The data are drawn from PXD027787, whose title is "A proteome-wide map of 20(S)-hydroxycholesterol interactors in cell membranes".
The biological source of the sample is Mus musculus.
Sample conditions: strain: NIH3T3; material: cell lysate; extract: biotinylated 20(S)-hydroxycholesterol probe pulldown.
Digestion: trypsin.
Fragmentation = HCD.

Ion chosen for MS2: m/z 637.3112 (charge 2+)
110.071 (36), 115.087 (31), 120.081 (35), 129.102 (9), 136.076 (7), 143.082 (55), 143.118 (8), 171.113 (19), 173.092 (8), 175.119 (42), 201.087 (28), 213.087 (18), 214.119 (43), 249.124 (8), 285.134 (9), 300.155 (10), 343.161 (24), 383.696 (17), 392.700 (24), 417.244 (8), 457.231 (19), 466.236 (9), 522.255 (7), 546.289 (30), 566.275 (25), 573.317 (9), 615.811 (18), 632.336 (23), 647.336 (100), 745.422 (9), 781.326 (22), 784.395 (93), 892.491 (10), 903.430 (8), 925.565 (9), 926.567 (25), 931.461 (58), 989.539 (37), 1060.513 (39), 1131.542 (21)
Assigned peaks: y1 +R = 175.12 | y3 +LE = 417.24 | y4 +E = 546.29 | y5 +T = 647.34 | y6 +H = 784.40 | y6++ = 392.70 | y7 +F = 931.46 | y7++ = 466.24 | y8 +E = 1060.51 | y9 +A = 1131.54 | y9++ = 566.28 | b1 +[Carbamyl]-V = 143.08 | b2 +A = 214.12 | b3 +E = 343.16 | y6-H2O++ = 383.70 | y7-H2O++ = 457.23 | a1 = 115.09 | internal AE-CO = 173.09 | internal AE = 201.09 | internal FH = 285.13 | imm H = 110.07 | imm F = 120.08
Peptide matches: {"[Carbamyl]-VAEFHTELER": 0.90}
Backbone bonds with an ion: 8 of 9; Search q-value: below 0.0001; Neutral mass: 1272.608 Da